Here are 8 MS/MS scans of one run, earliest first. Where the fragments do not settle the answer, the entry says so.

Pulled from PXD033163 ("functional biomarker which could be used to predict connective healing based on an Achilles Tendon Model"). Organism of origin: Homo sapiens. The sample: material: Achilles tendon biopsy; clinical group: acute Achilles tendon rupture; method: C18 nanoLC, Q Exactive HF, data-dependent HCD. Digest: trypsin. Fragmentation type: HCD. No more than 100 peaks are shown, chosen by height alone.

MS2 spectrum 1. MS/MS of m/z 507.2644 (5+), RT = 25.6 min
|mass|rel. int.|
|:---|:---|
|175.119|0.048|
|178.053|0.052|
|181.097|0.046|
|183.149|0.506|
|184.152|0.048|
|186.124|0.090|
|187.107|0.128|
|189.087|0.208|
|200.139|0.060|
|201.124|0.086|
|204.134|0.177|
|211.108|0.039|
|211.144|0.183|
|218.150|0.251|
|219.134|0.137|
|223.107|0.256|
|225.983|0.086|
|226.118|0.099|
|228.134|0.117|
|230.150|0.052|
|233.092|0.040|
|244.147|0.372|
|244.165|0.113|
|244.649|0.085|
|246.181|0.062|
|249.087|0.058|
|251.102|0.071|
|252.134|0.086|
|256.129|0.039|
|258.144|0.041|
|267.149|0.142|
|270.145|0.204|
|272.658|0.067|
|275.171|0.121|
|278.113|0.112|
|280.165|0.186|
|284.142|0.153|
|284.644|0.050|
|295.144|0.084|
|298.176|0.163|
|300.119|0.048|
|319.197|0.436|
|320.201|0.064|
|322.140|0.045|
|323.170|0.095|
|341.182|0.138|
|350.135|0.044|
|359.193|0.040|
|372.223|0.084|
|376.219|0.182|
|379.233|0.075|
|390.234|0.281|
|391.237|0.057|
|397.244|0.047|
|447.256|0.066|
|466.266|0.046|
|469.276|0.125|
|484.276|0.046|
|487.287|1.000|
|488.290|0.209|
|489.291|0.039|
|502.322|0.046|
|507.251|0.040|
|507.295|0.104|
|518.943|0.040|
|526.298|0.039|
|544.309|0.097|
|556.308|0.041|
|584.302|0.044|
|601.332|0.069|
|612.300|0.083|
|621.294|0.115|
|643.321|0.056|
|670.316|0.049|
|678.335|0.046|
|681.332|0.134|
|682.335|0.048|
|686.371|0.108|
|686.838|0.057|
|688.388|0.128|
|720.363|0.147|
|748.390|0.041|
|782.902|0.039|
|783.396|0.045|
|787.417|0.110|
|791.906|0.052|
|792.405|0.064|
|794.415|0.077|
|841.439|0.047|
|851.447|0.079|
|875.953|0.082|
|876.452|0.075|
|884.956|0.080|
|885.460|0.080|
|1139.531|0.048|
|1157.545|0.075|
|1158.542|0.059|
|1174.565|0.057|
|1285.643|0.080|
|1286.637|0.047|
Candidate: TSETKH(+57.02)DTSLKPISVSYNPATAK
How sure: tentative
Other candidates: TSETK(+57.02)HDTSLKPISVSYNPATAK [doubtful]; TSETKHD(+57.02)TSLKPISVSYNPATAK [doubtful]
The doubt is over which residue is modified.
Fragment matches for the leading candidate:
ion	m/z
y5	487.287
y3	319.197
y5^2+	244.147
y4	390.234
y2	218.150
y5 isotope	488.290
b2	189.087
internal-PAT	270.145
internal-PIS-H2O	280.165
internal-PIS	298.176
internal-PATA	341.182
y4-NH3^2+	187.107
y13^2+	688.388
y5-H2O	469.276
y2-NH3	201.124
internal-PAT-H2O	252.134
y5^2+ isotope	244.649
y4-H2O	372.223
b16-H2O^2+	875.953
b16^2+	884.956
b16^2+ isotope	885.460
b11	1285.643
b10	1157.545
b16-H2O^2+ isotope	876.452
y6	601.332
y3 isotope	320.201
b14^2+ isotope	792.405
y2-H2O	200.139
b10 isotope	1158.542
y4 isotope	391.237
b11^2+	643.321
b14^2+	791.906
b3-H2O	300.119
b10-H2O	1139.531
b15^2+	841.439
internal-PISV	397.244
b11 isotope	1286.637
internal-PISVS	484.276
b14-NH3^2+	783.396
y6-NH3	584.302
b13^2+	748.390
internal-ETK	359.193
y5 2nd isotope	489.291
b14-H2O^2+	782.902

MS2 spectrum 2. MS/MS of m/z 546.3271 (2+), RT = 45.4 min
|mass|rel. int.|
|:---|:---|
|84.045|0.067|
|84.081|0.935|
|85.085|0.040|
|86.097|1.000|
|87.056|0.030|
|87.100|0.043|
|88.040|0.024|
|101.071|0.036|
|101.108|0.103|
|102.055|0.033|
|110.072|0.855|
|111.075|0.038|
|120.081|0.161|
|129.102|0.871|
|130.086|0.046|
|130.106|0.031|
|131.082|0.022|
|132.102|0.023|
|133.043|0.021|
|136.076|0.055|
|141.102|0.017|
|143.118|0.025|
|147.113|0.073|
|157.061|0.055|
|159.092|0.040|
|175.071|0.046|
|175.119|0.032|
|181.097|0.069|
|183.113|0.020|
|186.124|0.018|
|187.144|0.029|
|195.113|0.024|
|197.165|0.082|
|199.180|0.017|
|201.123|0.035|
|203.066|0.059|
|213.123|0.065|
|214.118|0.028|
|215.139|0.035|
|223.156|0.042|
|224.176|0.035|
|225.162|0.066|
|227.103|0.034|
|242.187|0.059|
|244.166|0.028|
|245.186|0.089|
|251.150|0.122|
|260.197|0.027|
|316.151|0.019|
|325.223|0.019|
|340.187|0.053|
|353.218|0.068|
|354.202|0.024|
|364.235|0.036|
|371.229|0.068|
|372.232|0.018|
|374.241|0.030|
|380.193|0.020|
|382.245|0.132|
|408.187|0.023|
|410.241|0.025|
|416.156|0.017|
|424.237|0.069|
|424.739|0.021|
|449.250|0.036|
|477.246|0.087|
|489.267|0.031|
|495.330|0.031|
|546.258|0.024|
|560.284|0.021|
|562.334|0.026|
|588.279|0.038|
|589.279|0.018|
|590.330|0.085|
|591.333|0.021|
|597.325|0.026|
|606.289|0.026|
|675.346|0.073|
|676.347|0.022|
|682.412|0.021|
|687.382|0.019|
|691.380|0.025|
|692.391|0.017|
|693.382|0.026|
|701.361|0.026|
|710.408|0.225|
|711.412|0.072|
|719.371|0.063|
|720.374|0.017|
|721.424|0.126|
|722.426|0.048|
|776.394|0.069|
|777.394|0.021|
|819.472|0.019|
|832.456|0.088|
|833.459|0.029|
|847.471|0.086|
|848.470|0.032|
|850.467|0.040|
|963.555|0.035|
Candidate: KLEPELHLI
How sure: confident
Protein match: Stromelysin-1 (MMP3, P08254)
Fragment matches:
ion	m/z
imm(L/I)	86.097
imm(K-NH3)	84.081
imm(H)	110.072
b6	710.408
y3	382.245
y6	721.424
internal-LH	251.150
a1	101.108
y2	245.186
y7-H2O	832.456
internal-PELH	477.246
b7	847.471
internal-PELHL	590.330
b6 isotope	711.412
b7^2+	424.237
b3-H2O	353.218
b3	371.229
imm(E-H2O)	84.045
b2-NH3	225.162
b2	242.187
internal-LEP	340.187
y6 isotope	722.426
imm(L/I) isotope	87.100
internal-LH-CO	223.156
imm(K-NH3) isotope	85.085
y7	850.467
imm(H) isotope	111.075
y3-H2O	364.235
y8	963.555
b2-H2O	224.176
internal-EP	227.103
imm(E)	102.055
b7 isotope	848.470
y4	495.330
y7-H2O isotope	833.459
b6-NH3	693.382
b5	597.325
b3-NH3	354.202
y1	132.102
b7^2+ isotope	424.739
a6	682.412
internal-PELHL isotope	591.333
internal-ELH	380.193
a7	819.472
b3 isotope	372.232

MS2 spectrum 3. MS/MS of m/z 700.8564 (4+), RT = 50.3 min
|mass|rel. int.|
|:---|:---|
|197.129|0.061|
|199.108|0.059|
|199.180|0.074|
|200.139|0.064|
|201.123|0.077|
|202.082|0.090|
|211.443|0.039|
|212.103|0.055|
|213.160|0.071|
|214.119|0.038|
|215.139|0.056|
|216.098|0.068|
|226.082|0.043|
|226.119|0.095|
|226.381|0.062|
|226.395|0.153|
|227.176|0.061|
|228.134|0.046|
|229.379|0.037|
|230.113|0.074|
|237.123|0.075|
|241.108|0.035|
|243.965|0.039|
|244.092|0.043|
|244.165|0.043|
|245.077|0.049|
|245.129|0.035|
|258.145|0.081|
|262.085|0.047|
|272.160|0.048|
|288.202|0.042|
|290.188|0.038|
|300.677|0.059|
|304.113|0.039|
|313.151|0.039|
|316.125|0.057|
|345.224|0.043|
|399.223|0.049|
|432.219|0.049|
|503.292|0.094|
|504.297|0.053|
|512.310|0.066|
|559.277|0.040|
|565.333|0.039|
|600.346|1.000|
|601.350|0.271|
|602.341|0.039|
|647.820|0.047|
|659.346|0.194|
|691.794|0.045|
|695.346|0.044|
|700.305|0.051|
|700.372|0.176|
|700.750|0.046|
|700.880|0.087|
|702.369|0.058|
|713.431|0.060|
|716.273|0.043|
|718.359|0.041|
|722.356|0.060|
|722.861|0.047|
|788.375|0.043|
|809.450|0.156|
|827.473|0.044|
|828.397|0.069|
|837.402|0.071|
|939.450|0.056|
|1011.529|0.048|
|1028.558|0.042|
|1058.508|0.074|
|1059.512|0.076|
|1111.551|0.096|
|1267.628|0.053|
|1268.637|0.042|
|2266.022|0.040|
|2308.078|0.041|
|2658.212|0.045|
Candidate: SSELEKHQLYIDETVNSNIPTNLR
How sure: fairly confident
Protein match: Fibrinogen beta chain (FGB, P02675)
Fragment matches:
ion	m/z
y5	600.346
y5 isotope	601.350
y7-H2O	809.450
y4	503.292
b14^2+	837.402
b14-H2O^2+	828.397
b12^2+	722.356
y6	713.431
y5^2+	300.677
internal-NSN	316.125
b8	939.450
y4 isotope	504.297
y9-NH3	1011.529
b12^2+ isotope	722.861
y7	827.473
y9	1028.558
y2	288.202
b3	304.113
internal-PTN	313.151

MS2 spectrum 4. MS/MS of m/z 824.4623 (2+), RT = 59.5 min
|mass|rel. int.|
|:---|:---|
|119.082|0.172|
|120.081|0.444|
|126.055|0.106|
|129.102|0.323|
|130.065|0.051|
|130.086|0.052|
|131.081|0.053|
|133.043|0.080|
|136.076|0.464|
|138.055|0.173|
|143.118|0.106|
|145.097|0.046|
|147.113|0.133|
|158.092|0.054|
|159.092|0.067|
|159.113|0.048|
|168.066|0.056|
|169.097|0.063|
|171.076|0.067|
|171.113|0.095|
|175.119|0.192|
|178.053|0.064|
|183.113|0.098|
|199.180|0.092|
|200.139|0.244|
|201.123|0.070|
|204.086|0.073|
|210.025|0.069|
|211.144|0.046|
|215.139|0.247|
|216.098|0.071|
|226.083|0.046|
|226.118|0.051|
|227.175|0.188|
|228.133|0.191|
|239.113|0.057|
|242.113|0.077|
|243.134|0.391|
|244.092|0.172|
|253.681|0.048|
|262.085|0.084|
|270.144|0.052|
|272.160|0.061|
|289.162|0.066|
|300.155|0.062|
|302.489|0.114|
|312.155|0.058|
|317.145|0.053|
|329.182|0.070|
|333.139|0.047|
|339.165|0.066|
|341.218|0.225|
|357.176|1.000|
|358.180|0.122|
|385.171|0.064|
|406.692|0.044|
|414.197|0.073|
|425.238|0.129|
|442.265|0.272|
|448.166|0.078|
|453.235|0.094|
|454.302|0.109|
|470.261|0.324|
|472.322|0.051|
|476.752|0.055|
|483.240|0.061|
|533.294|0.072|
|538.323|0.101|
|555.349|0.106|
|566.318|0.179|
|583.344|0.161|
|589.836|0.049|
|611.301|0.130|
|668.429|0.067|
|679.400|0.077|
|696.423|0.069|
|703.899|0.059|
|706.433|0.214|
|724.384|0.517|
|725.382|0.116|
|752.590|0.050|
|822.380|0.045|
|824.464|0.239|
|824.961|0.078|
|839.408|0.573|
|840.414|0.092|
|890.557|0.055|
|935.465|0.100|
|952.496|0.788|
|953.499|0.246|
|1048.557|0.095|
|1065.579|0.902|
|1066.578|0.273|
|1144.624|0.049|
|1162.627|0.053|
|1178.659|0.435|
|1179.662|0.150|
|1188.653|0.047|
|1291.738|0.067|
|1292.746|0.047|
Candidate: LENLLLLDLQH(+57.02)NR
How sure: fairly confident
Protein match: Prolargin (PRELP, P51888)
Fragment matches:
ion	m/z
b3	357.176
y8	1065.579
y7	952.496
y6	839.408
y5	724.384
y9	1178.659
b2	243.134
b4	470.261
y8 isotope	1066.578
a4	442.265
a2	215.139
y7 isotope	953.499
internal-NL-CO	200.139
parent^2+	824.464
internal-NLL	341.218
y1	175.119
internal-NL	228.133
internal-LL	227.175
b5-NH3	566.318
internal-EN	244.092
b5	583.344
y9 isotope	1179.662
y4	611.301
b3 isotope	358.180
y5 isotope	725.382
internal-NLLL	454.302
a5	555.349
y7-NH3	935.465
y8-NH3	1048.557
b4-NH3	453.235
internal-LL-CO	199.180
y6 isotope	840.414
parent^2+ isotope	824.961
b6-NH3	679.400
y8^2+	533.294
internal-EN-CO	216.098
a3	329.182
b6	696.423
a6	668.429
y10	1291.738
b3-H2O	339.165
y2	289.162
y3	483.240
y7^2+	476.752
y1-NH3	158.092
y9^2+	589.836
y10 isotope	1292.746
internal-EN-H2O	226.083
y6-NH3	822.380

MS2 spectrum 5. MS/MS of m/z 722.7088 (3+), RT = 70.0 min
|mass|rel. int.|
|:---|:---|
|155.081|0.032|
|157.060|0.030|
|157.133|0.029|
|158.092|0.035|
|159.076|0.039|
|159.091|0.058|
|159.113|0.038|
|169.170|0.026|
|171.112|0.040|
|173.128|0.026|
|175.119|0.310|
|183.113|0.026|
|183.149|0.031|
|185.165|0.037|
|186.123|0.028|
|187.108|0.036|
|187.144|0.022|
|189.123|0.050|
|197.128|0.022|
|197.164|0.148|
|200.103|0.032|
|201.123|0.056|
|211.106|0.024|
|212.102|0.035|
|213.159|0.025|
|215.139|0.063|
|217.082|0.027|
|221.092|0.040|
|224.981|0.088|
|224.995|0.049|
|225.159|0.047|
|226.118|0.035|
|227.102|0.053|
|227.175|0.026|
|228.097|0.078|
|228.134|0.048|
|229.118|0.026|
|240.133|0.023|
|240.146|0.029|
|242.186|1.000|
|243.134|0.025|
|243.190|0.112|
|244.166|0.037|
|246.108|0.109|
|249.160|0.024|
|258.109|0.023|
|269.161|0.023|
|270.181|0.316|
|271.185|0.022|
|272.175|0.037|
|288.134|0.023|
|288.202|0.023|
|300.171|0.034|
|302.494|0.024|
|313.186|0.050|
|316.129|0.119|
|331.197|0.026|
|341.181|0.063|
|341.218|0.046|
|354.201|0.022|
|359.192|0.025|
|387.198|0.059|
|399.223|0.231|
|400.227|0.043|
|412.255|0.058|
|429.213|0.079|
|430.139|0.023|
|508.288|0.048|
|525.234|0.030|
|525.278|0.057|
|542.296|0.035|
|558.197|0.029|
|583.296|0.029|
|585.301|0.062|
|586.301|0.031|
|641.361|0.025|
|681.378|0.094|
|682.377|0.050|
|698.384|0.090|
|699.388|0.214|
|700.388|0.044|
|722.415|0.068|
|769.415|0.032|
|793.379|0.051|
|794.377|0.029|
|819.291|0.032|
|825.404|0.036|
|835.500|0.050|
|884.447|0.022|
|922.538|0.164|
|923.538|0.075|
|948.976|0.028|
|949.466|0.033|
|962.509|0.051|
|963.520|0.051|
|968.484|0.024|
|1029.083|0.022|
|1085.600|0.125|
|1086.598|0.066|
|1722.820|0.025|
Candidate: (+57.02)-LVEWIIVQC(+57.02)GPDVGRPDR
How sure: fairly confident
Protein match: Transgelin (TAGLN, Q01995)
Fragment matches:
ion	m/z
a2	242.186
b2	270.181
y1	175.119
b3	399.223
y6	699.388
internal-EW	316.129
a2 isotope	243.190
y6-H2O	681.378
b5	698.384
internal-EWI	429.213
b4	585.301
y3	387.198
imm(W)	159.091
internal-PDVGR	525.278
internal-VE-CO	201.123
y6-H2O isotope	682.377
internal-VQ	228.134
internal-IVQ	341.218
y6 isotope	700.388
b3 isotope	400.227
b1	171.112
internal-IV-CO	185.165
internal-WI-CO	272.175
internal-EWII	542.296
y1-NH3	158.092
internal-WI	300.171
internal-GP	155.081
b4 isotope	586.301
y5-NH3	583.296
y16^2+	948.976
internal-II	227.175
internal-VE	229.118
internal-IV	213.159
y9	968.484
internal-VE-H2O	211.106
internal-EW-CO	288.134
internal-C(+57.02)GPD	430.139
b2 isotope	271.185
y15^2+	884.447

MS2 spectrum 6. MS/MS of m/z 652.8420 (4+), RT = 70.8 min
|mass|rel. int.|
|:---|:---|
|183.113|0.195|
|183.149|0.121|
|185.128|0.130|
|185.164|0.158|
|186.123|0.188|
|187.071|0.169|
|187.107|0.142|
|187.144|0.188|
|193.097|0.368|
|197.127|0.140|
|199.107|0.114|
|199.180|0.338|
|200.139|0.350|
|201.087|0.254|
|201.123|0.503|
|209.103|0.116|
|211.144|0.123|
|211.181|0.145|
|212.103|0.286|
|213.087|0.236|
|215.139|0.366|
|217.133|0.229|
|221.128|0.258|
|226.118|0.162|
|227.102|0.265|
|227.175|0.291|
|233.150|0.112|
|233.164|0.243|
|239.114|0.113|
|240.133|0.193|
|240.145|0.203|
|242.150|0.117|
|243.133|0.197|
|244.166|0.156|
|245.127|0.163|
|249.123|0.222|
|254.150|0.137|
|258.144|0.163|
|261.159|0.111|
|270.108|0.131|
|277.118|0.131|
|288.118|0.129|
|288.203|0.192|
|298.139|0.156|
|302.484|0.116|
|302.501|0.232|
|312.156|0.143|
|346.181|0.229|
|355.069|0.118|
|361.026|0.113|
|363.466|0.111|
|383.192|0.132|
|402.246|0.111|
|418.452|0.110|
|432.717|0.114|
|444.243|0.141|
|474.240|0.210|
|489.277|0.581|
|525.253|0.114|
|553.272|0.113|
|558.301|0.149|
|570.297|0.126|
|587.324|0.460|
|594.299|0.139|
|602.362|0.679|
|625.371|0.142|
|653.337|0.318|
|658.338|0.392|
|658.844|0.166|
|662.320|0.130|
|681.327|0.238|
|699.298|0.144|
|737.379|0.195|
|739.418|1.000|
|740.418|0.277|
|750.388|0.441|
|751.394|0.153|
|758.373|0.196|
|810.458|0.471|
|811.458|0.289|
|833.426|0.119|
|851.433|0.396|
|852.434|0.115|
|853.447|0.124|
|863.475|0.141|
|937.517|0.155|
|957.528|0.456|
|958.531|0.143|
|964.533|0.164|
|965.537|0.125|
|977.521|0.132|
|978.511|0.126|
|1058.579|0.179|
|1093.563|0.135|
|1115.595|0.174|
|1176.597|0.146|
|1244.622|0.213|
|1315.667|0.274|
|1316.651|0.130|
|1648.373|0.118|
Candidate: GLSLTHNQLETVAEGTFAHLSNLR
How sure: confident
Protein match: Carboxypeptidase N subunit 2 (CPN2, P22792)
Fragment matches:
ion	m/z
y6	739.418
y5	602.362
y4	489.277
y7	810.458
y8	957.528
b8	851.433
y12^2+	658.338
y7 isotope	811.458
y6 isotope	740.418
y12	1315.667
y11	1244.622
b3-H2O	240.133
y2	288.203
y9	1058.579
y10	1115.595
y12^2+ isotope	658.844
b3	258.144
y10^2+	558.301
b11-H2O	1176.597
y8 isotope	958.531
b10	1093.563
internal-EGT-H2O	270.108
internal-EGT	288.118
b8-H2O	833.426
b8 isotope	852.434
y3	402.246

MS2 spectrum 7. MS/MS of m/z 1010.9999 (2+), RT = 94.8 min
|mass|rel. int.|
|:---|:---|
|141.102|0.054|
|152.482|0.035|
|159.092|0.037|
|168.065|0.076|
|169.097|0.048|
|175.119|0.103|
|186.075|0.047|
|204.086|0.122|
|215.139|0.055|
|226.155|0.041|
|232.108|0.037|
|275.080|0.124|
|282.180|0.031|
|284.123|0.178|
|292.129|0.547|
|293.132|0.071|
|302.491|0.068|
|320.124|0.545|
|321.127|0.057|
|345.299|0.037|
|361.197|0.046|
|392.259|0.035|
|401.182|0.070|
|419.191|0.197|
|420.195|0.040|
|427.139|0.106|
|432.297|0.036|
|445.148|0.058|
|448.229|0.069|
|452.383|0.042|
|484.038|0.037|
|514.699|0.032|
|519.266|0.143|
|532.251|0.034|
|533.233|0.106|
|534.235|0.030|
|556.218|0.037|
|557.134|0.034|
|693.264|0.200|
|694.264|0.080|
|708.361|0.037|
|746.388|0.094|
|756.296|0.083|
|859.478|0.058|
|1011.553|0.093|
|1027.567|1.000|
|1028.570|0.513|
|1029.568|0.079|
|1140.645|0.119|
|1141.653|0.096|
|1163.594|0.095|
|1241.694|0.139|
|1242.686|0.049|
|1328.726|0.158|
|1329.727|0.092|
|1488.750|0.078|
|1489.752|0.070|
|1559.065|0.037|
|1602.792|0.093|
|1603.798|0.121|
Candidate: (+57.02)-DFVNC(+57.02)STLPALNLASWR
How sure: leaning
Fragment matches:
ion	m/z
y9	1027.567
a2	292.129
b2	320.124
y9 isotope	1028.570
b5	693.264
b3	419.191
y12	1328.726
y4	519.266
y11	1241.694
internal-NC(+57.02)	275.080
y14 isotope	1603.798
y10	1140.645
b4	533.233
y1	175.119
y10 isotope	1141.653
y6	746.388
y14	1602.792
y12 isotope	1329.727
b5 isotope	694.264
y9 2nd isotope	1029.568
y13	1488.750
a2 isotope	293.132
b3-H2O	401.182
y13 isotope	1489.752
y3	448.229
y7	859.478
b2 isotope	321.127
internal-TL	215.139
internal-PA-CO	141.102
internal-PA	169.097
y2	361.197
b3 isotope	420.195
imm(W)	159.092
internal-LPA	282.180
b4 isotope	534.235

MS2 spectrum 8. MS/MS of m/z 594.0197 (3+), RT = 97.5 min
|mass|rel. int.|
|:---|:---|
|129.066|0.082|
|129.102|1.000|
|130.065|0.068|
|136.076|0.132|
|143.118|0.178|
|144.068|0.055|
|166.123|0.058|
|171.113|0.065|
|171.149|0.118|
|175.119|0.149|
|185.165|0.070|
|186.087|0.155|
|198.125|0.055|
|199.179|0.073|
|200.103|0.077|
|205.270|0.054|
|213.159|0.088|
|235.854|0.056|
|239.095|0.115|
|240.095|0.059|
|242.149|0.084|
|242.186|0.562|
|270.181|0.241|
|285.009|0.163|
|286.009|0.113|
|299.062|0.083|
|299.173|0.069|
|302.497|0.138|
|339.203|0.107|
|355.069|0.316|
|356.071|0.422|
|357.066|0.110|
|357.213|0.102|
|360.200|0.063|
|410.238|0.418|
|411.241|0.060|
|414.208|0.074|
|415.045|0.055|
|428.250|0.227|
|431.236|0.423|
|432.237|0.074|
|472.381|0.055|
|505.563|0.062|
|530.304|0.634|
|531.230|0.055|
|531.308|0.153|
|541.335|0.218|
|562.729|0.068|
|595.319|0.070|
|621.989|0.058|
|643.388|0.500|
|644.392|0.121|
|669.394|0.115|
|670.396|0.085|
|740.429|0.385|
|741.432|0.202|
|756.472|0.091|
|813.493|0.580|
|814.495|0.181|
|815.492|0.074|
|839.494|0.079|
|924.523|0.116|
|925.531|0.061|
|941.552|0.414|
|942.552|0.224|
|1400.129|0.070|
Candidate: (+57.02)-VLSALQAVQGLLVAQGR
How sure: leaning
Fragment matches:
ion	m/z
a1	129.102
y5	530.304
y8	813.493
a2	242.186
y6	643.388
y4	431.236
b4-H2O	410.238
y9	941.552
b7	740.429
b2	270.181
b4	428.250
y9 isotope	942.552
b5	541.335
b7 isotope	741.432
y8 isotope	814.495
internal-AV-CO	143.118
internal-QG	186.087
y5 isotope	531.308
y1	175.119
y6 isotope	644.392
y9-NH3	924.523
b6	669.394
b3-H2O	339.203
b3	357.213
y7	756.472
internal-LV	213.159
b6 isotope	670.396
internal-LQ	242.149
b8	839.494
internal-QA	200.103
y4-NH3	414.208
y4 isotope	432.237
y8 2nd isotope	815.492
internal-LV-CO	185.165
internal-QAV	299.173
internal-AV	171.113
y3	360.200
y9-NH3 isotope	925.531
b4-H2O isotope	411.241